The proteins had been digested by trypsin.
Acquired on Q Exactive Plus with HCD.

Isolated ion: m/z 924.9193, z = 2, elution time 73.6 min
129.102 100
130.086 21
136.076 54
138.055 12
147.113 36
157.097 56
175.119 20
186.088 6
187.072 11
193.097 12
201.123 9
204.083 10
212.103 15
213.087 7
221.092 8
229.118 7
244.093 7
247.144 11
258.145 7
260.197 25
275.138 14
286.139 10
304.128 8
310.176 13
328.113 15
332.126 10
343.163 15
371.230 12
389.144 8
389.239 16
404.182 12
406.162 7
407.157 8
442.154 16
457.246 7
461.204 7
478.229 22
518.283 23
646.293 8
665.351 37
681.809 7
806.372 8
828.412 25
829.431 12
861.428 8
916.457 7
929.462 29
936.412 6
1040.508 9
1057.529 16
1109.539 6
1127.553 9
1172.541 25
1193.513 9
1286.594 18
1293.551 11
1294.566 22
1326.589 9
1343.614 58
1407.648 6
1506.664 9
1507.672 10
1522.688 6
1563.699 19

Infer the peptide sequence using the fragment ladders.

The neutral mass calculated from the precursor m/z 924.9193 and charge 2+ is 1847.824 Da.

y ions read from the C-terminal end; the starting point is water plus a proton (19.018):
y1 147.113: +128.095 = K
y2 260.197: +113.084 = L/I
y3 389.239: +129.042 = E
y4 518.283: +129.044 = E
y5 665.351: +147.068 = F
y6 828.412: +163.061 = Y
y7 929.462: +101.050 = T
y8 1057.529: +128.067 = Q
y9 1172.541: +115.012 = D
y10 1286.594: +114.053 = N
y11 1343.614: +57.020 = G
y12 1506.664: +163.050 = Y
y13 1563.699: +57.035 = G
What remains between the final y ion and the whole peptide (MH+)? 285.13 = perhaps E + R, or V + W (order unknown)

We read the b series from the N-terminus, starting from a proton (1.007):
b? 157.097: +156.090 = perhaps R, or G + V (order unknown)
b? 286.139: +129.042 = E
b? 343.163: +57.024 = G

Combined: <gap 156.090>EGYGNDQTYFEELK. These steps give only the mass of each gap. L stands for leucine or isoleucine, which have the same mass.

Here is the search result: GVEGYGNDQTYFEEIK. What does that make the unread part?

GV accounts for the 156.090 gap (calc. 156.090).
Total: 1847.821 Da calculated, 1847.824 Da from the precursor.

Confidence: 99%
Labelled peaks: a2 at 129.102, y1-NH3 at 130.086, Imm-Y at 136.076, y1 at 147.113, b2 at 157.097, int. EG at 187.072, int. GY-CO at 193.097, int. VE-CO at 201.123, int. GY at 221.092, int. VE at 229.118, int. DQ at 244.093, a3 at 258.145, y2 at 260.197, b3 at 286.139, b4 at 343.163, y3-H2O at 371.230, y3 at 389.239, int. FEE at 406.162, int. EGYG at 407.157, y4 at 518.283, y5 at 665.351, y6 at 828.412, y7 at 929.462, y8 at 1057.529, y9 at 1172.541, y10 at 1286.594, y11-NH3 at 1326.589, y11 at 1343.614, y12 at 1506.664, y12 13C at 1507.672, y13 at 1563.699